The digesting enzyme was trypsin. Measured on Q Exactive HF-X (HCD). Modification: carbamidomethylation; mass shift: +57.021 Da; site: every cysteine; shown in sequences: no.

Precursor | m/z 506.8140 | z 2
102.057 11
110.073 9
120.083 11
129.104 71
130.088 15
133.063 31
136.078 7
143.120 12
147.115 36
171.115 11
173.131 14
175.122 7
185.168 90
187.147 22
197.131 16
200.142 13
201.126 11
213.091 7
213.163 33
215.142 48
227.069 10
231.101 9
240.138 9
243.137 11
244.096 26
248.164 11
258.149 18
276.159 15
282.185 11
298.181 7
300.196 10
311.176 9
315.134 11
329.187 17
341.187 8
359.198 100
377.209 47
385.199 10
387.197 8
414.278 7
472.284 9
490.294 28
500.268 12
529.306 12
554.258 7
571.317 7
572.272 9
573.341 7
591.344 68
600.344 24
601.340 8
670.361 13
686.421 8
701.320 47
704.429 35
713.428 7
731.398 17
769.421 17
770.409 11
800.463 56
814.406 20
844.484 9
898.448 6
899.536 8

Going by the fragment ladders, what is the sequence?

Neutral precursor mass: 1011.613 Da, from m/z 506.8140 at charge 2+.

Beginning at water plus a proton (19.018), read the y ions from the C-terminus:
y1 147.115: +128.097 = K
y3 359.198: +212.083 = a gap that fits D + P (order open)
y4 472.284: +113.086 = L/I
y5 529.306: +57.022 = G
y6 600.344: +71.038 = A
y7 713.428: +113.084 = L/I
y8 800.463: +87.035 = S
y9 899.536: +99.073 = V
MH+ - last y ion: 113.08 = L/I

b ions in order from the N-terminus, measured from a proton (1.007):
b2 213.163: +212.156 = a gap that fits L/I + V (order open)
b3 300.196: +87.033 = S

Result: LVSLAGL<gap 212.083>K, incomplete where a mass is shown. Mass does not tell L from I, so L stands for either.

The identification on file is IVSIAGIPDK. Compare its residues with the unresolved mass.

212.083: PD, 212.080 by calculation
The peptide's calculated mass is 1011.596 Da.

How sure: 99%
Fragment assignments:
359.198 y3
185.168 a2
129.104 y1-H2O
800.463 y8
147.115 y1
213.163 b2
600.344 y6
329.187 SIAG internal
130.088 y1-NH3
529.306 y5
282.185 b3-H2O
300.196 b3
472.284 y4
341.187 y3-H2O
899.536 y9
713.428 y7
Probable co-eluting peptide: DQAKEEILTLTEK (3+, m/z 506.62): b2 244.096, y2 276.159, b3 315.134, y3 377.209, y4 490.294, y5 591.344, b6 701.320, y6 704.429, b7 814.406